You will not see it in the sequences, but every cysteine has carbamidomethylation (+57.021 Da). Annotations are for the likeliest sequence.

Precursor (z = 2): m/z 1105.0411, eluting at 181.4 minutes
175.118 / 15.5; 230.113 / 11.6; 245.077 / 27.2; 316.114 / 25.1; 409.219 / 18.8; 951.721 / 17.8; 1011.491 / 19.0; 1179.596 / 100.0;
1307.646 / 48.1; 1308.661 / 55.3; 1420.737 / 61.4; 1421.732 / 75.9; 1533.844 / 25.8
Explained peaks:
mz,ion
175.12,y1
409.22,y3
1179.60,y10
1307.65,y11
1420.74,y12
1533.84,y13
245.08,b2
316.11,b3
230.11,internal-TQ
1308.66,y11 isotope
1421.73,y12 isotope
Candidate sequences: {"DEATQMILQGTQLEIEYAR": 0.90}
Chemical formula: C94H153N25O34S
Mass error: -2.5 ppm
Share of listed intensity explained: 93%
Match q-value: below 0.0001
Protein match: Ribonucleoside-diphosphate reductase subunit beta (nrdB, Q9I4I2)
Residues: 322-340
Order not fixed by the main ion series: D1-E2, T4-M6, G10-E16, Y17-A18

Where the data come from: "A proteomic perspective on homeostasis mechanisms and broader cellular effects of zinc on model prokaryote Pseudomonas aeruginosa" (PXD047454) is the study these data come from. The sample was prepared from Pseudomonas aeruginosa PAO1. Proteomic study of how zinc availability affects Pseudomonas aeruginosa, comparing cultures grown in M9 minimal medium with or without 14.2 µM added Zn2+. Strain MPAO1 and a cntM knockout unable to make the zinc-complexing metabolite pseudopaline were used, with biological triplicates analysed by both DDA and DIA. Recorded for this sample: material: cells; medium: M9 minimal medium; time: 16 h (mid-log phase). The protease here was trypsin. Instrument: Q Exactive.